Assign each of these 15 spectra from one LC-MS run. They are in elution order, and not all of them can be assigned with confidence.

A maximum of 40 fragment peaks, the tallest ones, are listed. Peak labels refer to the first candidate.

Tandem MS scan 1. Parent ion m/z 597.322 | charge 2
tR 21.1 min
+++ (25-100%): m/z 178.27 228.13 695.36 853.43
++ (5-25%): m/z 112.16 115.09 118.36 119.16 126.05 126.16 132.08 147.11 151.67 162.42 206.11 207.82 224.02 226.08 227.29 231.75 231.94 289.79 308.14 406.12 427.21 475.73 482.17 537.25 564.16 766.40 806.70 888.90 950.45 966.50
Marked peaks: 228.13 -> b3, 427.21 -> y8++, 695.36 -> y6, 766.40 -> y7, 853.43 -> y8, 966.50 -> y9
Top candidate: AGVISAPQSHAR
Certainty: 90%
Bond coverage: 4 of 11

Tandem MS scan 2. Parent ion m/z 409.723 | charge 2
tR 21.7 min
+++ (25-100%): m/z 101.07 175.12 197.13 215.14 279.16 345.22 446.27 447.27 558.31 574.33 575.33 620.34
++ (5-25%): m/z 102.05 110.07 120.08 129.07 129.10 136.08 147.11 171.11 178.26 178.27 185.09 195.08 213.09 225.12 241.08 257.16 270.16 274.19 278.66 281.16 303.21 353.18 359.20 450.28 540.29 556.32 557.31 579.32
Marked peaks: 101.07 -> imm(Q), 120.08 -> imm(F), 129.10 -> y1-H2O, 147.11 -> y1, 171.11 -> a2, 359.20 -> y6++, 620.34 -> y5
Top candidate: TPPQTFK
Certainty: 90%
Bond coverage: 3 of 6

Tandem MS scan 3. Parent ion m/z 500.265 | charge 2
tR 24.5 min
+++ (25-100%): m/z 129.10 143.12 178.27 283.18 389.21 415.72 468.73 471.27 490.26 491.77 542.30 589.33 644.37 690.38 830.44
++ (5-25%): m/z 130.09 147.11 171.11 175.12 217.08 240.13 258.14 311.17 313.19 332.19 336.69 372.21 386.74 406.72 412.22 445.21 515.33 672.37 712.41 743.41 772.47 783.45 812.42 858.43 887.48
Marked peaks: 175.12 -> y1, 217.08 -> b2, 471.27 -> y5, 542.30 -> y6, 712.41 -> y8, 783.45 -> y9
Top candidate: SEAGLAGAPAR
Certainty: 90%
Bond coverage: 5 of 10

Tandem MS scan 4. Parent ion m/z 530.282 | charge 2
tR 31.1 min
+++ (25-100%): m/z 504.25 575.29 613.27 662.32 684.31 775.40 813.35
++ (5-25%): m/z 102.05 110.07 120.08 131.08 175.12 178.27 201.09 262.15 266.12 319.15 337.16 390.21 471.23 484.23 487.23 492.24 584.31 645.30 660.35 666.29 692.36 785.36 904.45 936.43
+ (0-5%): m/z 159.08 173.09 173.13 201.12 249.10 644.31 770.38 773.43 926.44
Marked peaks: 131.08 -> a2, 159.08 -> b2, 660.35 -> y5, 773.43 -> y6
Top candidate: SAQLAQWQK
Certainty: 90%
Bond coverage: 3 of 8
Probably co-isolated: HQAFEAELSANQSR, charge 3, m/z 529.92; its peaks: 175.12 -> y1, 262.15 -> y2, 266.12 -> b2, 337.16 -> b3, 390.21 -> y3, 484.23 -> b4, 504.25 -> y4, 575.29 -> y5, 613.27 -> b5, 662.32 -> y6, 684.31 -> b6, 775.40 -> y7, 813.35 -> b7, 904.45 -> y8, 926.44 -> b8

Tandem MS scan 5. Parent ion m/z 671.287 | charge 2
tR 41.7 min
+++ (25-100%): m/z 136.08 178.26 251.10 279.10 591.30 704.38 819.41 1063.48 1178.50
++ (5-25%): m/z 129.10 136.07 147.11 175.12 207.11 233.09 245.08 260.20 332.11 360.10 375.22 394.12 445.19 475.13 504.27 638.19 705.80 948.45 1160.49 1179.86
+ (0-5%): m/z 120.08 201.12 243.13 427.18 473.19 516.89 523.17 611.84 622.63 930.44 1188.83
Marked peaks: 129.10 -> y1-H2O, 136.08 -> imm(Y), 147.11 -> y1, 201.12 -> internal-IS, 245.08 -> internal-DE, 251.10 -> a2, 260.20 -> y2, 279.10 -> b2, 332.11 -> internal-SED, 360.10 -> internal-DDE, 375.22 -> y3, 394.12 -> b3, 445.19 -> internal-EDIS, 473.19 -> internal-DEDI, 475.13 -> internal-DDED, 504.27 -> y4, 523.17 -> b4, 591.30 -> y5, 638.19 -> b5, 704.38 -> y6, 819.41 -> y7, 930.44 -> y8-H2O, 948.45 -> y8, 1063.48 -> y9, 1160.49 -> y10-H2O, 1178.50 -> y10
Top candidate: YDDEDISEDIK
Certainty: 99%
Bond coverage: 10 of 10

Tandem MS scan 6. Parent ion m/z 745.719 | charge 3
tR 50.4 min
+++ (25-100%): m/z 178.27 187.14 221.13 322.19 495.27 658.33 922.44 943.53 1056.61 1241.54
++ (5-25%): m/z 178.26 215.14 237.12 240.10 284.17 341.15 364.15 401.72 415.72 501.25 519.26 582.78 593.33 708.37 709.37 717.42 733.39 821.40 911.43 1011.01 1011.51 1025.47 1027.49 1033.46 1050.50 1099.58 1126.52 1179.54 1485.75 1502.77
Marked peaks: 187.14 -> a2, 215.14 -> b2, 284.17 -> y2, 415.72 -> b8++, 495.27 -> y4, 593.33 -> b11++, 658.33 -> y5, 733.39 -> b7, 821.40 -> y6, 922.44 -> y7, 943.53 -> b9, 1011.01 -> y17++, 1011.51 -> y17++ isotope, 1033.46 -> y8-NH3, 1050.50 -> y8, 1056.61 -> b10, 1179.54 -> y9, 1485.75 -> y12-NH3, 1502.77 -> y12
Top candidate: TLGGEKFPLIEQTYYPNHK
Certainty: 99%
Bond coverage: 11 of 18

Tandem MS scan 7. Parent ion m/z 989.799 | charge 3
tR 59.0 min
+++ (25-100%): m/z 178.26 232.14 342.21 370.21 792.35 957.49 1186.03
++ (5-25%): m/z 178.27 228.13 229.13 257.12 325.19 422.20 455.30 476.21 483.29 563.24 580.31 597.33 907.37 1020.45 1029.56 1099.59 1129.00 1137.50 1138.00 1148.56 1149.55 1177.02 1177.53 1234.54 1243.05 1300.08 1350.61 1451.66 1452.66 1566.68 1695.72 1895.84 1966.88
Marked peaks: 228.13 -> internal-LN, 232.14 -> y2, 257.12 -> internal-GAGA, 325.19 -> internal-LNP, 342.21 -> a5, 370.21 -> b5, 455.30 -> a6, 476.21 -> y4, 483.29 -> b6, 563.24 -> y5, 580.31 -> b7-NH3, 597.33 -> b7, 792.35 -> y8, 907.37 -> y9, 1020.45 -> y10, 1137.50 -> y22++, 1138.00 -> y22++ isotope, 1148.56 -> y11, 1149.55 -> y11 isotope, 1177.02 -> y23-H2O++, 1177.53 -> y23-H2O++ isotope, 1186.03 -> y23++, 1234.54 -> y24-NH3++, 1243.05 -> y24++, 1350.61 -> y13, 1451.66 -> y14, 1452.66 -> y14 isotope, 1566.68 -> y15, 1695.72 -> y16, 1895.84 -> y18, 1966.88 -> y19
Top candidate: LGAGALNPGSYASLEDTSDKLDGTASEDGR
Certainty: 99%
Bond coverage: 17 of 29

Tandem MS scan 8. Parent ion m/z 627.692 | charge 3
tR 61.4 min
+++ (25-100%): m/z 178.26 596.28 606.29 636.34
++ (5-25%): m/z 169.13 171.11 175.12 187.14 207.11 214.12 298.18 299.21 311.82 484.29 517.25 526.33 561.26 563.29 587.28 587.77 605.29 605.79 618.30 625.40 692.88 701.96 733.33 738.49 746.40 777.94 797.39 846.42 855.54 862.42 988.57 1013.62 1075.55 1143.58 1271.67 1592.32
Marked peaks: 214.12 -> b3, 298.18 -> internal-PVT, 636.34 -> y11++, 692.88 -> y12++, 746.40 -> y6, 777.94 -> y14++, 1075.55 -> y9, 1271.67 -> y11
Top candidate: AAAIAVLPVTLDTPMNRK
Certainty: 90%
Bond coverage: 6 of 17

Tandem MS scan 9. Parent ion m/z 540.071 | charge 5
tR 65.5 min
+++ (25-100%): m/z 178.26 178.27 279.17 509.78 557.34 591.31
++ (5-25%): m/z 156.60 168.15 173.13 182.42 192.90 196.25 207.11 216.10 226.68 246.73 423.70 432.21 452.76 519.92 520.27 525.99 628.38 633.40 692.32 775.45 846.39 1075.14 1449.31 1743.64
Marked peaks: 452.76 -> y8++, 509.78 -> y9++, 520.27 -> y4, 591.31 -> y5
Top candidate: GM[Oxidation]SISDLADKLSTDDLNSLIAHAHR
Certainty: 60%
Probably co-isolated: LHFFM[Oxidation]PGFAPLTAR, charge 3, m/z 540.95; its peaks: 557.34 -> y5, 628.38 -> y6, 692.32 -> b5, 775.45 -> y7

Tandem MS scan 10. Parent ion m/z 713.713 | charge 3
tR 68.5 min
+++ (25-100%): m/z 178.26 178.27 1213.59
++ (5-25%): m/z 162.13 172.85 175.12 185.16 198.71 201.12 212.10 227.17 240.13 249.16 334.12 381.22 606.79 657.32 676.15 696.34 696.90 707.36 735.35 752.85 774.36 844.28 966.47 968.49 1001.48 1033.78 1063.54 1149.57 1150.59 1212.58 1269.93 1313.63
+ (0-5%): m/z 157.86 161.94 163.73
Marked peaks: 240.13 -> b3-H2O, 381.22 -> y3, 606.79 -> y10++, 657.32 -> y11++, 774.36 -> y6, 1001.48 -> y8, 1212.58 -> y10, 1213.59 -> y10 isotope, 1313.63 -> y11
Top candidate: GTVSGVLLVTPNNIMFDPHK
Certainty: 90%
Bond coverage: 5 of 19

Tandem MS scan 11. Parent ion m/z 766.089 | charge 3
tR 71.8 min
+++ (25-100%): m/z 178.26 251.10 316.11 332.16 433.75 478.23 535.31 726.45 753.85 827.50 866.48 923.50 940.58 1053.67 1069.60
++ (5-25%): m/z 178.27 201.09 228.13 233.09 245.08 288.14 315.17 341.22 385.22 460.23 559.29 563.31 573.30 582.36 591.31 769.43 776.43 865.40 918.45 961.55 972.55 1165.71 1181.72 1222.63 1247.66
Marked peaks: 385.22 -> y9++, 433.75 -> y10++, 460.23 -> y6, 559.29 -> y7, 769.43 -> y9, 866.48 -> y10, 923.50 -> y11, 961.55 -> b12, 1222.63 -> y16
Top candidate: GVVGPGPAAIAALGGGGAGPPLVGGGGGR
Certainty: 90%
Bond coverage: 7 of 28
Probably co-isolated: YSVQLLTPANLLAK, charge 2, m/z 765.95; its peaks: 251.10 -> b2, 478.23 -> b4, 591.31 -> b5, 726.45 -> y7, 827.50 -> y8, 940.58 -> y9, 1053.67 -> y10, 1181.72 -> y11

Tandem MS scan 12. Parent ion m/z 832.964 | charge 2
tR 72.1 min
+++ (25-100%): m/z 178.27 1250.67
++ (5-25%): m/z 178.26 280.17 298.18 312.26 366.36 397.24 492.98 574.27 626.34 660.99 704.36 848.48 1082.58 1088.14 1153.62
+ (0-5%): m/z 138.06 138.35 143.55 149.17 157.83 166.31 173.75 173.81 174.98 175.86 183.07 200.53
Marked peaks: 298.18 -> b3-H2O, 397.24 -> b4-H2O, 848.48 -> y8, 1082.58 -> y10, 1153.62 -> y11, 1250.67 -> y12
Top candidate: LTTVPASFSSLSSLVR
Certainty: 90%
Bond coverage: 4 of 15

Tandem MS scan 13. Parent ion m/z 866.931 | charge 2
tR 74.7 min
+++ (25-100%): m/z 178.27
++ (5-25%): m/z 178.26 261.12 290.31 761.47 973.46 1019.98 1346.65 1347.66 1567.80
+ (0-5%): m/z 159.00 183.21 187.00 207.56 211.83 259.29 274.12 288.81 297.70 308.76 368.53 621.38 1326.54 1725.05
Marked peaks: 274.12 -> b2, 973.46 -> y8, 1346.65 -> y11, 1347.66 -> y11 isotope
Top candidate: LC[Carbamidomethyl]LPYIPQLTDEDR
Certainty: 60%

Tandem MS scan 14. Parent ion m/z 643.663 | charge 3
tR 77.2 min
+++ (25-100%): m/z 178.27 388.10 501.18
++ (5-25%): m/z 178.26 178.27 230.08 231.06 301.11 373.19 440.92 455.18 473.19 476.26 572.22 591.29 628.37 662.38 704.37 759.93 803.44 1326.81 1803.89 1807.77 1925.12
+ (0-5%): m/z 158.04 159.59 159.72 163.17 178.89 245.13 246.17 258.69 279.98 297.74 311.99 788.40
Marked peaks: 245.13 -> b2, 373.19 -> b3, 476.26 -> y4, 591.29 -> y5, 704.37 -> y6, 803.44 -> y7
Top candidate: LMQIPDEEGIVIDGFPR
Certainty: 90%
Bond coverage: 6 of 16

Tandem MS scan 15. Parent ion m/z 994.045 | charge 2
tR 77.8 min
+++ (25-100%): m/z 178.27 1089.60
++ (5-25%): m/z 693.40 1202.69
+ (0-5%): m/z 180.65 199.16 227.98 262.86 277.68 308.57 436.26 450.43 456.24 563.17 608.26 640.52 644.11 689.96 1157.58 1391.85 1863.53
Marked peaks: 456.24 -> b5, 693.40 -> y6, 1089.60 -> y10, 1202.69 -> y11
Top candidate: ADVAVESLIPGLEPPVPQR
Certainty: 60%

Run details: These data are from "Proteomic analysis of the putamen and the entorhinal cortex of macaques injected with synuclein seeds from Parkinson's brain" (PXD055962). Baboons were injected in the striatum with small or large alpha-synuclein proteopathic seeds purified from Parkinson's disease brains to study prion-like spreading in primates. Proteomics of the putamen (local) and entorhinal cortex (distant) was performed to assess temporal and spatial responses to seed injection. Experimental condition: organism: Papio (baboon). Proteolysis was carried out with trypsin. Fragment spectra were generated by HCD and measured on Orbitrap Fusion Lumos.